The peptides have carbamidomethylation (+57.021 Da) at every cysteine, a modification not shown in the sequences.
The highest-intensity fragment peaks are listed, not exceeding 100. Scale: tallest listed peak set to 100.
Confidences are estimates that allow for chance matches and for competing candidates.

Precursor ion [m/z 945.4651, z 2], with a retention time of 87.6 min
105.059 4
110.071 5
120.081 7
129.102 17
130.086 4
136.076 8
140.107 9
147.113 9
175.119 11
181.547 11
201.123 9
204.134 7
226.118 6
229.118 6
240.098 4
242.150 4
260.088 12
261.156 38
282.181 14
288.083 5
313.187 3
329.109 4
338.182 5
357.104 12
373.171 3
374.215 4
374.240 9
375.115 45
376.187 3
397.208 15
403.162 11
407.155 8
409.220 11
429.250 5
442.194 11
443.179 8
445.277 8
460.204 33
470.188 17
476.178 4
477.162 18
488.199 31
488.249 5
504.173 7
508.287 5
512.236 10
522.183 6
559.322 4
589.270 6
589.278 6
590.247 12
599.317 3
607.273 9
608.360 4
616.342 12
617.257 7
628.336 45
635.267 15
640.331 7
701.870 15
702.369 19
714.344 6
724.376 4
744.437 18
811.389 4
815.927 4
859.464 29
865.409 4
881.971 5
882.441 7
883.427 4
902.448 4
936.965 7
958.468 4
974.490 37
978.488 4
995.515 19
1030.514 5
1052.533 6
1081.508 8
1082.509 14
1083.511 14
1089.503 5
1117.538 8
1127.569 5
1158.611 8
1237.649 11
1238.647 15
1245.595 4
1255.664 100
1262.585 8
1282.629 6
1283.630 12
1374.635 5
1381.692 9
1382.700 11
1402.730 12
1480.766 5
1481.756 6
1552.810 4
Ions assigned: 120.08 -> Imm-F | 129.10 -> y1-H2O | 130.09 -> y1-NH3 | 147.11 -> y1 | 201.12 -> internal DL-CO | 204.13 -> y2 | 229.12 -> internal DL | 242.15 -> internal AIG | 260.09 -> b3 | 261.16 -> y3 | 282.18 -> internal PK(+56.03) | 288.08 -> internal GDD | 357.10 -> b4-H2O | 374.24 -> y4 | 375.12 -> b4 | 376.19 -> internal DLF | 397.21 -> internal PK(+56.03)D | 429.25 -> internal FPK(+56.03) | 445.28 -> y5 | 460.20 -> a5 | 470.19 -> b5-H2O | 488.20 -> b5 | 512.24 -> internal PK(+56.03)DD | 559.32 -> y6 | 599.32 -> y7-NH3 | 607.27 -> a6 | 616.34 -> y7 | 617.26 -> b6-H2O | 628.34 -> y12^2 | 635.27 -> b6 | 640.33 -> internal PK(+56.03)DDK | 701.87 -> y13^2 | 702.37 -> y13^2+i | 744.44 -> y8 | 815.93 -> y15^2 | 859.46 -> y9 | 974.49 -> y10 | 1158.61 -> y11 | 1237.65 -> y12-H2O | 1238.65 -> y12-NH3 | 1255.66 -> y12 | 1402.73 -> y13
Rank 1: SGDDLFPK(+56.03)DDKGNAIGGK
Confidence: probable, 90%
Other candidates: nothing close
Modifications: propionylation on K8; Chemical formula: C81H128N22O30; Error: -0.5 ppm; Bond coverage: 15 of 17; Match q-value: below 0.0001; Protein match: Aldo-keto reductase family 1 member B10 (AKR1B10, O60218); Location: 118-135; Precursor neutral mass: 1888.916 Da

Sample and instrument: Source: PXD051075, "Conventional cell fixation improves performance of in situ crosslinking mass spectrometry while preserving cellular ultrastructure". Organisms in this study: Escherichia coli and Homo sapiens. Sample details: strain: A549; material: cells; treatment: no fixation; dose: 1 mM labeling reagent; time: 30 min labeling; medium: Ham's F-12K with 10% FBS. Enzyme used for proteolysis: trypsin. Fragment spectra were generated by HCD and measured on Orbitrap Eclipse.